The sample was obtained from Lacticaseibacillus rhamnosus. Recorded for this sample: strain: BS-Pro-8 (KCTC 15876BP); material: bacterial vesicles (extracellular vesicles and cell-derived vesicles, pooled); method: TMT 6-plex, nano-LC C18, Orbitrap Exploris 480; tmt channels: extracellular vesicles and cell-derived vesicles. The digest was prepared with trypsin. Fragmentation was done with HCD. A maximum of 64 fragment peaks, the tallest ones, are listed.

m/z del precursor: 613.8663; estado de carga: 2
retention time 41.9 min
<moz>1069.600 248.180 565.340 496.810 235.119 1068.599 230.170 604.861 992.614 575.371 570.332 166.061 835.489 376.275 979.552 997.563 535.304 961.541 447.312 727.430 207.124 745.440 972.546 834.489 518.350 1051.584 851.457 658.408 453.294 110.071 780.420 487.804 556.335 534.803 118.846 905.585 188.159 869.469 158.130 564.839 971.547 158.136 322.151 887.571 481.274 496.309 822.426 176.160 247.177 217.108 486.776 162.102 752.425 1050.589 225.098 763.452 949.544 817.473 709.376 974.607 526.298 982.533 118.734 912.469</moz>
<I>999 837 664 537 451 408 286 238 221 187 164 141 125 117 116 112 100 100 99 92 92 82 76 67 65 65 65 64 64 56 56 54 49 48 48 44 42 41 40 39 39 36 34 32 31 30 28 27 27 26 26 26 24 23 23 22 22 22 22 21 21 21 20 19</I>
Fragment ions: {"y(1)": 376.275, "y(2)": 447.312, "y(3)": 518.350, "y(4)": 575.371, "y(6)": 763.452, "b(5)": 709.376, "b(6)": 780.420, "b(7)": 851.457, "y(5)-H2O": 658.408, "y(6)-H2O": 745.440, "a(6)": 752.425, "precursor-H2O²⁺": 604.861, "immonium H": 110.071, "whole tag": 230.170}
First choice: (tmt)-PHSTGAAK(tmt) (0.80); or none of these (0.20)
Precursor neutral mass: 1225.718 Da